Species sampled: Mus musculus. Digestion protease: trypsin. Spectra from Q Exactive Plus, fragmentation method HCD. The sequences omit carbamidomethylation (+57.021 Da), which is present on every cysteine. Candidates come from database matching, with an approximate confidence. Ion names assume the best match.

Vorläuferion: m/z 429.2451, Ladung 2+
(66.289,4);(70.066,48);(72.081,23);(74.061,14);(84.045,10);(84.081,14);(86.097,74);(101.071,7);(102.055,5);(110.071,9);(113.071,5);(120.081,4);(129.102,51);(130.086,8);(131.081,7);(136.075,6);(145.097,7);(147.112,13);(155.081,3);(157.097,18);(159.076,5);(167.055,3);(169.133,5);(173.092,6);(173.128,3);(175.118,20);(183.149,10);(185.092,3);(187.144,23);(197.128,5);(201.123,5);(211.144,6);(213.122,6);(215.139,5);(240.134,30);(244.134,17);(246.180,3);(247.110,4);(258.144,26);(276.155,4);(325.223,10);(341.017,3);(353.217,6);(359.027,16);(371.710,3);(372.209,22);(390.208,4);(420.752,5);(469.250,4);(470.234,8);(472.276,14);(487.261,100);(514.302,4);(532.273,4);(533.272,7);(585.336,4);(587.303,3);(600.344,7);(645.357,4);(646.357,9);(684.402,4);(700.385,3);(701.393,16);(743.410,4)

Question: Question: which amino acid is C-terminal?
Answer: It is arginine (R).

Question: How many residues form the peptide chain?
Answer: Number of residues: 8.

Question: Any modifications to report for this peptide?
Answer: No, none.

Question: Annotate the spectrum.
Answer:
immonium P: 70.066
immonium V: 72.081
immonium T: 74.061
immonium Q-NH3: 84.045
immonium L/I: 86.097
immonium Q: 101.071
a2: 129.102
b2: 157.097
internal VT-CO: 173.128
y1: 175.118
internal IP-CO: 183.149
internal PS: 185.092
internal TI-CO: 187.144
internal TI-H2O: 197.128
internal VT: 201.123
internal IP: 211.144
internal TI: 215.139
b3-H2O: 240.134
y4²⁺: 244.134
b3: 258.144
b4-H2O: 353.217
y3: 390.208
y4-H2O: 469.250
y4-NH3: 470.234
y4: 487.261
y5: 600.344
y6: 701.393

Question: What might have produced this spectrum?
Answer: GVTIPSQR
P(correct): 99%

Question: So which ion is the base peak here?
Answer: The peak at m/z 487.261 belongs to y4, i.e. the last 4 residues (PSQR), charge 1+.